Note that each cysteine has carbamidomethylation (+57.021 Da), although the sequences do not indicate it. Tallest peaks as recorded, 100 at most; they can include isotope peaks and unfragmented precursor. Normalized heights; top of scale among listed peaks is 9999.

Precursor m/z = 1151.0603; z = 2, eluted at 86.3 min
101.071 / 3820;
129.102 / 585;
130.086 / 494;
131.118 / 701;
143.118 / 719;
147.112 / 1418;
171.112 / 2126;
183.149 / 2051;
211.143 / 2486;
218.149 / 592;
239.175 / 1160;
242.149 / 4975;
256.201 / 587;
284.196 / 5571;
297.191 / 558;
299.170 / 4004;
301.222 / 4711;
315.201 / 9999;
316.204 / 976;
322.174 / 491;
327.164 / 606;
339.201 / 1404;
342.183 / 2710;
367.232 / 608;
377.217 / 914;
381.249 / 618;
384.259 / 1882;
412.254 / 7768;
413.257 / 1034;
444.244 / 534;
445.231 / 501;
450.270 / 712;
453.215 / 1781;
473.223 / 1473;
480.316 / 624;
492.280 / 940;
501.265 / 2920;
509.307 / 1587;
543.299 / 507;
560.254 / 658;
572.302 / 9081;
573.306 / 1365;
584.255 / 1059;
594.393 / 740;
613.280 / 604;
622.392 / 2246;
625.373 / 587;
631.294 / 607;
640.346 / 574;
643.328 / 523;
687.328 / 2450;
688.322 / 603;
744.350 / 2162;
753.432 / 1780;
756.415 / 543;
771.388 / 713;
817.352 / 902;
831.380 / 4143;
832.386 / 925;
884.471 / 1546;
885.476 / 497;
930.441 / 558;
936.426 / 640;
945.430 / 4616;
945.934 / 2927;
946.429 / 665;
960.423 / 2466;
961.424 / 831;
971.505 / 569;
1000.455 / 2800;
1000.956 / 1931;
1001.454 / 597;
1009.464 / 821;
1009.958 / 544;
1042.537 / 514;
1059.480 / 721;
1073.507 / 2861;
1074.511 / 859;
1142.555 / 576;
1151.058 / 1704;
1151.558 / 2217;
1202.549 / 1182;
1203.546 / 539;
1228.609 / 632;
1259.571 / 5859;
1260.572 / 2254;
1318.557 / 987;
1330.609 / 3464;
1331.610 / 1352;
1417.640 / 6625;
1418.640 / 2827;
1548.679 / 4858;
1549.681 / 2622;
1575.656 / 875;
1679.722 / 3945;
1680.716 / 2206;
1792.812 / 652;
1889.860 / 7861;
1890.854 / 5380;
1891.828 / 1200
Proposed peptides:
#1 LGIQPIMMSAGELESGN[Deamidated]AGEPAK (prob. 0.99)
PTMs: deamidation on N17; Bonds covered: 21 of 22; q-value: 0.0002
Annotation: 101.071 = Q immonium; 129.102 = y1-H2O; 130.086 = y1-NH3; 143.118 = a2; 147.112 = y1; 171.112 = b2; 183.149 = int PI-CO; 211.143 = int PI; 218.149 = y2; 242.149 = int IQ; 256.201 = a3; 284.196 = b3; 297.191 = y3-H2O; 299.170 = int GIQ; 315.201 = y3; 316.204 = y3 13C; 339.201 = int IQP; 342.183 = int PIM; 384.259 = a4; 412.254 = b4; 413.257 = b4 13C; 444.244 = y4; 473.223 = int PIMM; 492.280 = b5-NH3; 501.265 = y5; 509.307 = b5; 560.254 = int PIMMS; 572.302 = y6; 573.306 = y6 13C; 594.393 = a6; 622.392 = b6; 631.294 = int PIMMSA; 687.328 = y7; 744.350 = y8; 753.432 = b7; 831.380 = y9; 832.386 = y9 13C; 884.471 = b8; 885.476 = b8 13C; 936.426 = y19-H2O++; 945.430 = y19++; 945.934 = y19++ 13C; 946.429 = y19++ 13C2; 960.423 = y10; 961.424 = y10 13C; 971.505 = b9; 1000.455 = y20-H2O++; 1000.956 = y20-H2O++ 13C; 1001.454 = y20-H2O++ 13C2; 1009.464 = y20++; 1009.958 = y20++ 13C; 1042.537 = b10; 1073.507 = y11; 1074.511 = y11 13C; 1151.058 = precursor++; 1151.558 = precursor++ 13C; 1202.549 = y12; 1203.546 = y12 13C; 1228.609 = b12; 1259.571 = y13; 1260.572 = y13 13C; 1330.609 = y14; 1331.610 = y14 13C; 1417.640 = y15; 1418.640 = y15 13C; 1548.679 = y16; 1549.681 = y16 13C; 1679.722 = y17; 1680.716 = y17 13C; 1792.812 = y18; 1889.860 = y19; 1890.854 = y19 13C

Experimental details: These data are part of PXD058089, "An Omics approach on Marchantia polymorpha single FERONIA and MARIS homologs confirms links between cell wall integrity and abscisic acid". Sample: Marchantia polymorpha. The sample: run type: fraction series; material: thallus with rhizoids; pooled conditions: Tak-1, Tak-2, Mpfer-1, Mpmri-1; extract: strong cation exchange fractionation; fraction: SCX fraction 5. Protein cleavage by trypsin. Spectra from Q Exactive Plus, fragmentation method HCD.